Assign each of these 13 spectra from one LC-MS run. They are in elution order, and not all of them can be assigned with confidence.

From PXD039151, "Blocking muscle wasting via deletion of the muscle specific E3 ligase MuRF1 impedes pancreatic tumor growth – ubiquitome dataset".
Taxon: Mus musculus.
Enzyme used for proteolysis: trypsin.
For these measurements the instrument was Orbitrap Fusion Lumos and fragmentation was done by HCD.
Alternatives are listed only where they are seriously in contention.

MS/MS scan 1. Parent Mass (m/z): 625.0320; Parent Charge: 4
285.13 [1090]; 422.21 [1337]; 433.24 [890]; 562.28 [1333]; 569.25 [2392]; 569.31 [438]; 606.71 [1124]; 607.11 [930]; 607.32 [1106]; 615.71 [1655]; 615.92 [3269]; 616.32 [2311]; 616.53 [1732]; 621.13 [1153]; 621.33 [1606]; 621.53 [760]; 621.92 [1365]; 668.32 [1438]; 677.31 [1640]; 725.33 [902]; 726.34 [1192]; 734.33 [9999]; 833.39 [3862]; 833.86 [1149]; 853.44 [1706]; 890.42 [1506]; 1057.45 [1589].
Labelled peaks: b5^2 285.13, b4 422.21, y4 433.24, y5 562.28, b5 569.25, b6 668.32, y6 677.31, b7 725.33, y7 734.33, y8 833.39, b10 1057.45
Peptide: HQGVM[+15.9949]VGM[+15.9949]GQK[+114.0429]DSYVGDEAQSK [high]

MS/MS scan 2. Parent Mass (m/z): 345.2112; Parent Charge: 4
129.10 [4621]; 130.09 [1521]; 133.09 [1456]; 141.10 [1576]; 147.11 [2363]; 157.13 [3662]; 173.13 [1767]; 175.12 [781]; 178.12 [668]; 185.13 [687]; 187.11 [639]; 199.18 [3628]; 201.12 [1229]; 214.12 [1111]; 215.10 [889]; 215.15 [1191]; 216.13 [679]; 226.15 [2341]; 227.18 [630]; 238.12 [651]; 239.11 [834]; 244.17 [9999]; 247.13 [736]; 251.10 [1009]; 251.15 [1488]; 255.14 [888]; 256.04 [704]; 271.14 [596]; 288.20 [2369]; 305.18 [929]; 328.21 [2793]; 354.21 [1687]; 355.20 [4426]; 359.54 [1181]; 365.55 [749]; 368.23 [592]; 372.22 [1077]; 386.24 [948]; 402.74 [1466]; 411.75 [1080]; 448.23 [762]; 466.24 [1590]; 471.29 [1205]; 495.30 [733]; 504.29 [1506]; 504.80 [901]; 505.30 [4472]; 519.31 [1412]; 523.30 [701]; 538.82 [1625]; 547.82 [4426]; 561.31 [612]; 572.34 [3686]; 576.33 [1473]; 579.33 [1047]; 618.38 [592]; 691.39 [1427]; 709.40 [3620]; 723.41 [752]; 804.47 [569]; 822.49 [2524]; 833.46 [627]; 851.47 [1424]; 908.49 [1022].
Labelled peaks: y1-18 129.10, y1-17 130.09, y1 147.11, a2 199.18, y2-18 226.15, b2 227.18, y2 244.17, y3-18 354.21, y6^2 355.20, y3 372.22, y7-18^2 402.74, y7^2 411.75, int(HTVQ) 466.24, y4 471.29, b8-17^2 495.30, y5 572.34, y9^2 576.33, y6-18 691.39, y6 709.40, y7-18 804.47, y7 822.49
Peptide: ILSK[+114.0429]LHTVQPK [very high]

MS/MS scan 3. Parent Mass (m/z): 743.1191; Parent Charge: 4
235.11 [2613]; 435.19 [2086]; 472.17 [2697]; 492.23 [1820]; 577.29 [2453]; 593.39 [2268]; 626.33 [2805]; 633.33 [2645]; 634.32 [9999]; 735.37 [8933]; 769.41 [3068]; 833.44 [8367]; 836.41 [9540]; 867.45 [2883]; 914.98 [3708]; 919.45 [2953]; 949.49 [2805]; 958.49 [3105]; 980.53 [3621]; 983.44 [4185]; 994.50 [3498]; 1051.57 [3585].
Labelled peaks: y10^2 492.23, y6 577.29, b5 593.39, y7 634.32, y8 735.37, b16^2 833.44, y9 836.41, b17^2 914.98, b18-18^2 949.49, b18^2 958.49, y10 983.44
Peptide: KHTLIIEGATKADSAEYSAM[+15.9949]TTGGQSSAK [high]

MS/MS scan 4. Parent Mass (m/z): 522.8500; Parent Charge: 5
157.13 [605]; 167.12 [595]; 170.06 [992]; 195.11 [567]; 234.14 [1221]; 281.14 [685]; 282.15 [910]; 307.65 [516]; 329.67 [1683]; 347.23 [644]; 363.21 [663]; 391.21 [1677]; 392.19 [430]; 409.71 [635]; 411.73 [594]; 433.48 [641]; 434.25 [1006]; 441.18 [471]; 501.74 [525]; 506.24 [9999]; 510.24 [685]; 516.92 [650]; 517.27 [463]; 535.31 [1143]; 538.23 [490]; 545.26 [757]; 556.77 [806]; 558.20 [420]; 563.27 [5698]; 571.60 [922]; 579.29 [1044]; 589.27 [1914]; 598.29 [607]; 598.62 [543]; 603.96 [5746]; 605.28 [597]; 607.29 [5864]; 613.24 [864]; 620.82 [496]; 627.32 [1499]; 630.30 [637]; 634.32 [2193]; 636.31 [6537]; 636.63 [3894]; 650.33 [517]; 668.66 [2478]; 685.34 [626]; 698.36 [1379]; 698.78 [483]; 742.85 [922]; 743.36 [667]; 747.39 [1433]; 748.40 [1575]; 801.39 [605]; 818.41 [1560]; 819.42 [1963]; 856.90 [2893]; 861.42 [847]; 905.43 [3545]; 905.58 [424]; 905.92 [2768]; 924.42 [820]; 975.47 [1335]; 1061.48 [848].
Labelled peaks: int(PP-28) 167.12, int(PP) 195.11, y2 234.14, y3 347.23, a3 363.21, b3 391.21, b7-18^2 392.19, y4 434.25, int(NYY) 441.18, b4 506.24, y5 535.31, int(PPPMD) 538.23, y9^2 556.77, y14^3 571.60, a5 579.29, b5-18 589.27, y15^3 603.96, b5 607.29, y10^2 620.82, y16^3 636.31, y17^3 668.66, y11^2 685.34, y6 698.36, y12^2 742.85, b7 801.39, y14^2 856.90, y7 861.42, y15^2 905.43, y8 975.47
Peptide: RSFDTPPPPMDEKHNYYTSISK [very high]

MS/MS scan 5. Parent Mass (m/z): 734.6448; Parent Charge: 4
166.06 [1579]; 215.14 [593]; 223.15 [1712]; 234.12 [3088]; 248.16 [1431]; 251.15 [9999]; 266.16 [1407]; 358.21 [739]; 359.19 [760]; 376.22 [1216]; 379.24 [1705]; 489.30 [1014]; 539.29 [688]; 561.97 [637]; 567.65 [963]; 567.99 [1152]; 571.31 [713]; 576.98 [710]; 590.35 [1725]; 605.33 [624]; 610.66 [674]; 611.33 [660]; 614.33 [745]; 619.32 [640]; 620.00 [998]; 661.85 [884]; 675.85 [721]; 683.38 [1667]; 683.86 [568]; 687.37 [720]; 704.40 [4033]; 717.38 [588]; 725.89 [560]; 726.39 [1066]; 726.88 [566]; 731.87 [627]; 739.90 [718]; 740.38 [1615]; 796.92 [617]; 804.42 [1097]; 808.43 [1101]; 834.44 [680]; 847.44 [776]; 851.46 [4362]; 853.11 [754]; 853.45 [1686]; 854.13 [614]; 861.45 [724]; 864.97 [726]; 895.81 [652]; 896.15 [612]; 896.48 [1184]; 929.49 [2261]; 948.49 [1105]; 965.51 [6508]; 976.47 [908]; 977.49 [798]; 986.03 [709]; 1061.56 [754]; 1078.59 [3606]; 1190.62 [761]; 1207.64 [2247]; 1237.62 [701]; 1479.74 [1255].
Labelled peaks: int(TL) 215.14, a2 223.15, y2 248.16, b2 251.15, int(HK) 266.16, y3-18 358.21, y3-17 359.19, y3 376.22, b3 379.24, y4 489.30, b12^3 539.29, b13^3 576.98, y5 590.35, b14^3 620.00, y6-17 687.37, y6 704.40, b12^2 808.43, y7-17 834.44, y7 851.46, y20^3 853.11, b20^3 854.13, b13^2 864.97, y21^3 895.81, b14^2 929.49, y8-17 948.49, y8 965.51, b15^2 986.03, y9-17 1061.56, y9 1078.59, y10-17 1190.62, y10 1207.64
Peptide: LHKPPRVQEK[+114.0429]C[+57.0215]QLEINFNTLQTK [high]

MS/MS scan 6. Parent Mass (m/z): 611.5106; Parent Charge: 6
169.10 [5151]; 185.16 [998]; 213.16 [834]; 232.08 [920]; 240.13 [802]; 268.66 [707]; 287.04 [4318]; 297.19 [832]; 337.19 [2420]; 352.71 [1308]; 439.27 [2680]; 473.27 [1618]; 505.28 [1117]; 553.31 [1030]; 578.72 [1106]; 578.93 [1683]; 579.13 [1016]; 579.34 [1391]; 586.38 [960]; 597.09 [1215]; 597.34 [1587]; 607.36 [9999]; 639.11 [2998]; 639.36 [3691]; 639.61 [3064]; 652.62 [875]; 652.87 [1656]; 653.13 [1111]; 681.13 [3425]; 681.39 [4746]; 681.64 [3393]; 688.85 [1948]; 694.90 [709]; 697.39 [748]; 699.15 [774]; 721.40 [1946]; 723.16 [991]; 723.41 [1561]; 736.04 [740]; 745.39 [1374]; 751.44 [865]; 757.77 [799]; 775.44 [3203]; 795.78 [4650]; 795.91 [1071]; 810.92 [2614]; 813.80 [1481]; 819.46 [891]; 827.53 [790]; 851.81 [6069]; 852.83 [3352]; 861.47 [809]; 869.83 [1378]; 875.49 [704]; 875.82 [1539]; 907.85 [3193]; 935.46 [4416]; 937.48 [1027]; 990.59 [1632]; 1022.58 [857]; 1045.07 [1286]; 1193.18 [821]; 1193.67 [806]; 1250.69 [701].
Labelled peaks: int(PAA) 240.13, b6^2 268.66, b3 297.19, int(APAP) 337.19, b8^2 352.71, b5 439.27, int(PAPAPA) 505.28, int(KPK[+114.0429]E) 597.34, b7 607.36, y6 751.44, b9 775.44, y20^3 795.78, y21^3 819.46, y22^3 851.81, y15^2 875.49, y24^3 907.85, y9 1022.58, y17^2 1045.07, y20^2 1193.18, y11 1250.69
Peptide: KPAAAPAPAPAPAPAPAKPK[+114.0429]EEKIDLSAIKIEFSK [moderate]; alternatively KPAAAPAPAPAPAPAPAK[+114.0429]PKEEKIDLSAIKIEFSK [very low]; alternatively KPAAAPAPAPAPAPAPAKPKEEK[+114.0429]IDLSAIKIEFSK [very low]

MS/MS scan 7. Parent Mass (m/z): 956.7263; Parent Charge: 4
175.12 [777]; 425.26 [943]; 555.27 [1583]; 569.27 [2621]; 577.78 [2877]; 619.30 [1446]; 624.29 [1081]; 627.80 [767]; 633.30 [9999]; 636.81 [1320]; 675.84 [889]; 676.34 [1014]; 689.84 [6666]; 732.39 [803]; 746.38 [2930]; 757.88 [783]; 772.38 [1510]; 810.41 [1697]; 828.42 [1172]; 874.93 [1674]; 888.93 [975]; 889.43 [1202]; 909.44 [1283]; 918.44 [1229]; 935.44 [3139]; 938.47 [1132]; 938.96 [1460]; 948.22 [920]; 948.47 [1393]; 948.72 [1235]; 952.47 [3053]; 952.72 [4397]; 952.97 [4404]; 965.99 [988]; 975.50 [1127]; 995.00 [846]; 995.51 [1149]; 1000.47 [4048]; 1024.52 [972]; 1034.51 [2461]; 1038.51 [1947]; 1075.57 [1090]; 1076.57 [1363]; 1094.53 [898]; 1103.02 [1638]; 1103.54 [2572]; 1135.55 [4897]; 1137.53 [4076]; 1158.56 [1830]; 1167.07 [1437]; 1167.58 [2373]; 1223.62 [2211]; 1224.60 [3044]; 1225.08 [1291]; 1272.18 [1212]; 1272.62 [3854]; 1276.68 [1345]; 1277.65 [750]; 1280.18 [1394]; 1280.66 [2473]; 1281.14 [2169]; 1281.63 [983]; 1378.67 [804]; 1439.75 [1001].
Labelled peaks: y1 175.12, y3 425.26, b10^2 569.27, b11-18^2 624.29, y10-18^2 627.80, b11^2 633.30, y10^2 636.81, b12^2 689.84, b13^2 746.38, y12^2 757.88, y6 772.38, b14^2 810.41, b7 828.42, b15^2 874.93, y14^2 888.93, y14^2+i 889.43, b16-18^2 909.44, b16^2 918.44, y7 935.44, y15^2 938.47, y15^2+i 938.96, prec-17^4 952.47, prec-17^4+i 952.72, prec-17^4+2i 952.97, b17-18^2 965.99, y16^2 995.00, y16^2+i 995.51, b9 1000.47, b18^2 1024.52, y8 1034.51, y17^2 1038.51, y18-17^2 1094.53, y18^2 1103.02, y9 1135.55, b10 1137.53, y19-17^2 1158.56, y19^2 1167.07, y19^2+i 1167.58, y20^2 1223.62, y10 1272.62, b12 1378.67
Peptide: SNIDRLEGDHQLLQESLVFDNKHTVYSMEHIR [very high]

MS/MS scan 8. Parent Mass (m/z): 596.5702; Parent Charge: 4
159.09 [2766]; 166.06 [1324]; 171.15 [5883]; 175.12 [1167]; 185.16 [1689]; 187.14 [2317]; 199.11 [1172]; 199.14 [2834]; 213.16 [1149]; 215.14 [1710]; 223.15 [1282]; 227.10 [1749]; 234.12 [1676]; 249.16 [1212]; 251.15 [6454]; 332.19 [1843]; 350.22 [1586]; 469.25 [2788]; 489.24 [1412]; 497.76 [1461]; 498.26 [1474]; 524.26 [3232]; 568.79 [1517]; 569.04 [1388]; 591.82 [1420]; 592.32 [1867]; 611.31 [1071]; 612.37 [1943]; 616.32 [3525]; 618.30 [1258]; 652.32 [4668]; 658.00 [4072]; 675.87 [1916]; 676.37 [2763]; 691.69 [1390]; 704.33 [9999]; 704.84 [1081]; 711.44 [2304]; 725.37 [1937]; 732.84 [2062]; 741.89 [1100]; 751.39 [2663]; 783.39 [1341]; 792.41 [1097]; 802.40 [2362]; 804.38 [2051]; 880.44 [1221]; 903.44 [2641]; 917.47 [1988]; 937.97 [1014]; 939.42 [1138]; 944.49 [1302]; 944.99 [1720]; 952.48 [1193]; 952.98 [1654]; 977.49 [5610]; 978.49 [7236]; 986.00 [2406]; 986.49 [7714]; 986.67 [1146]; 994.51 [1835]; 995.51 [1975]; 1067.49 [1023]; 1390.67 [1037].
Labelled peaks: immonium W 159.09, a2 171.15, y1 175.12, b2 199.14, y7^2 489.24, y3 524.26, y4 652.32, y5 751.39, y6 880.44, y7 977.49, y14^2 986.00
Peptide: VVITPEIK[+114.0429]HFQPEVQWYR [high]
Looks chimeric with: LHVMYIGRPVPAM[+15.9949]TWFHGQK, charge 4, m/z 596.81; its peaks: b2 251.15, y3 332.19, b3 350.22, y4 469.25, y5 616.32, y6 802.40, y7 903.44

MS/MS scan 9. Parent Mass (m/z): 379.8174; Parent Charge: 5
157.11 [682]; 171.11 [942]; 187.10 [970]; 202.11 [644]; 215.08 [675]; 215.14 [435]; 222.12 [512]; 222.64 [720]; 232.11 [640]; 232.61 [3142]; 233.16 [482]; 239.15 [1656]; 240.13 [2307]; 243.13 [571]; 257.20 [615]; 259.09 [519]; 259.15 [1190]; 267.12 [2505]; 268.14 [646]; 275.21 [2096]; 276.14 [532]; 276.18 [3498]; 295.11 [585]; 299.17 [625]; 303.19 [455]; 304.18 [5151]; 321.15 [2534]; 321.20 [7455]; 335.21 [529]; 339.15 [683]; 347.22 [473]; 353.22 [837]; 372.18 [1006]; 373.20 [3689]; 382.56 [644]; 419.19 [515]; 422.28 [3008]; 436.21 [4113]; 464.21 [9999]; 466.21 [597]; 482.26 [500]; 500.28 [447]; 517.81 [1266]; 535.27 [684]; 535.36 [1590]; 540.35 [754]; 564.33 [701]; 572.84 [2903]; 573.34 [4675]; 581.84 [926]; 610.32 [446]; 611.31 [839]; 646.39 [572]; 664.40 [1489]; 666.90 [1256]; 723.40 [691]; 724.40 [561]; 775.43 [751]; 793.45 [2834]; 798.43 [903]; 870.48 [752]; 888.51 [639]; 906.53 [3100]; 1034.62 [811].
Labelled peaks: int(GL) 171.11, int(IE-28) 215.14, b3^2 232.61, int(IE) 243.13, y2-18 257.20, int(EE) 259.09, y2 275.21, int(GLQ) 299.17, b2 304.18, int(IEE) 372.18, y3 422.28, a3 436.21, b3 464.21, y8^2 517.81, y4 535.36, y9-18^2 572.84, y9-17^2 573.34, y9^2 581.84, y5-18 646.39, y5 664.40, y11^2 666.90, y6-18 775.43, y6 793.45, y7-18 888.51, y7 906.53, y8 1034.62
Peptide: RFC[+57.0215]VGLQKIEEIFKK [very high]

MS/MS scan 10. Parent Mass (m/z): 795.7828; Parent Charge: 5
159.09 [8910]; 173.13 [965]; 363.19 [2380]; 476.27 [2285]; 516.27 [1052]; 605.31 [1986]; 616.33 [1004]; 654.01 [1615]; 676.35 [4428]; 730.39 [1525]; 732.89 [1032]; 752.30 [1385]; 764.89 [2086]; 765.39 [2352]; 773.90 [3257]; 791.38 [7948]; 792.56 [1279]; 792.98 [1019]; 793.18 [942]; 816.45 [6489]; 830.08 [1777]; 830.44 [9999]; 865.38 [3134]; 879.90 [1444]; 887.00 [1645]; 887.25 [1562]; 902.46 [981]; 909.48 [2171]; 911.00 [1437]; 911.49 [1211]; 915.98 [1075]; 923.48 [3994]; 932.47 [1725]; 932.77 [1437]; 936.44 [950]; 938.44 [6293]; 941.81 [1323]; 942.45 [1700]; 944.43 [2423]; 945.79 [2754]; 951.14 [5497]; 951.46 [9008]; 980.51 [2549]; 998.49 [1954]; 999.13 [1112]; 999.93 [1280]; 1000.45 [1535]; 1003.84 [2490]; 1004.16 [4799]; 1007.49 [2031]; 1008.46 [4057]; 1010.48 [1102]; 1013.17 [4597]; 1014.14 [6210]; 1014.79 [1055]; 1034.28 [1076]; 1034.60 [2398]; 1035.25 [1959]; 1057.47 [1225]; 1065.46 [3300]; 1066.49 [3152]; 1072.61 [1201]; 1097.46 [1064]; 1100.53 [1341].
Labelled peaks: immonium W 159.09, y3 363.19, y4 476.27, b13^3 516.27, y5 605.31, b16^3 654.01, y6 676.35, b12^2 730.39, b13-18^2 764.89, b13-17^2 765.39, b13^2 773.90, y7 791.38, b14^2 830.44, y14^2 879.90, b15^2 923.48, y8 938.44, y15^2 944.43, b23^3 951.14, b16^2 980.51, y24^3 999.13, y16-17^2 999.93, y16^2 1008.46, b24^3 1013.17, y17^2 1065.46, b26^3 1100.53
Peptide: [+42.0106]-TTHRLVMVRHGESLWNQENRFC[+57.0215]GWFDAELSEK [high]

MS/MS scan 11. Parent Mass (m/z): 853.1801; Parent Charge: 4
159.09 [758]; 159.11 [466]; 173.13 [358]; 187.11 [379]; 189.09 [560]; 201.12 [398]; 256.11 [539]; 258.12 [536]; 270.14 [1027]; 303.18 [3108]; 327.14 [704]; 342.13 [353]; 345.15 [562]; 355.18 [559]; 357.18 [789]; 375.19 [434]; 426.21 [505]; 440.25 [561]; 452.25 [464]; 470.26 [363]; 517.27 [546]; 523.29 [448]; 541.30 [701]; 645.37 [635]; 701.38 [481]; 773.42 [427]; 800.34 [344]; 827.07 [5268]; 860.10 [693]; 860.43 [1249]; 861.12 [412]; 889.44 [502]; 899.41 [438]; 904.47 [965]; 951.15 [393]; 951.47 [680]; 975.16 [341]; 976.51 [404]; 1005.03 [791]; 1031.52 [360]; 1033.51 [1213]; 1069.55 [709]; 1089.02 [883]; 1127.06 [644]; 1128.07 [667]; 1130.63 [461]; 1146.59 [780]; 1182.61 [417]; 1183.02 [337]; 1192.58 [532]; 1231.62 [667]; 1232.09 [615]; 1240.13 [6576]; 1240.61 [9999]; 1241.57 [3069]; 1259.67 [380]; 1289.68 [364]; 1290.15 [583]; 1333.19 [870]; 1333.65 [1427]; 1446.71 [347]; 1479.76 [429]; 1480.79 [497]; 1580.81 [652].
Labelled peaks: immonium W 159.09, int(SV-28) 159.11, int(SL-28) 173.13, int(SV) 187.11, b2 189.09, int(SL) 201.12, int(AW) 258.12, b3-18 270.14, y2 303.18, int(AWS-18) 327.14, int(PED) 342.13, int(AWS) 345.15, b4-18 357.18, b4 375.19, b5-18 470.26, y4 517.27, b6-18 541.30, y5 645.37, y6 773.42, y22^3 827.07, y23^3 860.10, y23^3+i 860.43, y7 904.47, y17^2 976.51, y18^2 1005.03, y8 1033.51, y19^2 1069.55, y20^2 1127.06, y9 1146.59, y10 1259.67, y12 1479.76, y13 1580.81
Peptide: TSVSLAWSVPEDEGGSKVTGYLIEMQKVDQR [very high]

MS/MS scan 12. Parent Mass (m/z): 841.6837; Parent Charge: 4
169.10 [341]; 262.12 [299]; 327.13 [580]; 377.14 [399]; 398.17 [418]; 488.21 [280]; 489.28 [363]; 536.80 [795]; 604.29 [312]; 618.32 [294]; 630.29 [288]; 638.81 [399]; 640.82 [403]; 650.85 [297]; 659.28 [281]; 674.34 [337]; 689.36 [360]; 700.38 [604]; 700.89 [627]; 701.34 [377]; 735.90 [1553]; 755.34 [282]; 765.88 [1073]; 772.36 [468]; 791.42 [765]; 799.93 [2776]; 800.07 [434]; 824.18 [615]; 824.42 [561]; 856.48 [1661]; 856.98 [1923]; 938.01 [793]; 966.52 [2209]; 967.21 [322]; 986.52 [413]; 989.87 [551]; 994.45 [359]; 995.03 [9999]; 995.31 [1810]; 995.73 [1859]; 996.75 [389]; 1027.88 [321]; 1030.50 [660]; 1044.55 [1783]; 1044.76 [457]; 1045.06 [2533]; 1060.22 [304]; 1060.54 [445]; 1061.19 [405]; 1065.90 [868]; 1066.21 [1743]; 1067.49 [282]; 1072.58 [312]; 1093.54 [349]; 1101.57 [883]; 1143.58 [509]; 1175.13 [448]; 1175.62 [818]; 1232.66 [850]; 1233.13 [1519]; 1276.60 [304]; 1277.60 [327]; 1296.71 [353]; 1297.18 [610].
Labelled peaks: b2 169.10, int(FN) 262.12, int(PND) 327.13, int(NDF) 377.14, b4 398.17, y4 489.28, y9^2 536.80, y5 618.32, b11-17^2 630.29, b11^2 638.81, y11^2 650.85, b6 659.28, y6 689.36, y12^2 700.38, y12^2+i 700.89, y13^2 735.90, b7-17 755.34, b7 772.36, y14-17^2 791.42, y14^2 799.93, y15^2 856.48, y15^2+i 856.98, y16^2 938.01, y17^2 966.52, y18-17^2 986.52, y18^2 995.03, y27^3 1027.88, y19^2 1044.55, y19^2+i 1045.06, y9 1072.58, y20^2 1101.57, y21^2 1175.13, y21^2+i 1175.62, b11 1276.60, b11+i 1277.60
Peptide: APNDFNLKDFNVGGYIQAVLDRNLAENISR [very high]

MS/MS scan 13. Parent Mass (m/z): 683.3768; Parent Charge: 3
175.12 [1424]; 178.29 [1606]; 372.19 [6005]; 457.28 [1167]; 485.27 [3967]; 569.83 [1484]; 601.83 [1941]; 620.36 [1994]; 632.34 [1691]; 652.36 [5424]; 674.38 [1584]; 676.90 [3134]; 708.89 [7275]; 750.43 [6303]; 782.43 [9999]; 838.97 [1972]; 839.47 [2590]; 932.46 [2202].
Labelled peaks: b3 372.19, a4 457.28, b4 485.27, y11-64^2 569.83, y11^2 601.83, y12-64^2 620.36, b5 632.34, y12^2 652.36, y6 674.38, y13-64^2 676.90, y13^2 708.89, y14-64^2 750.43, y14^2 782.43, y15^2 838.97, y15^2+i 839.47
Peptide: [-17.0265]-QFLLFLTGSDRIPILGM[+15.9949]K [high]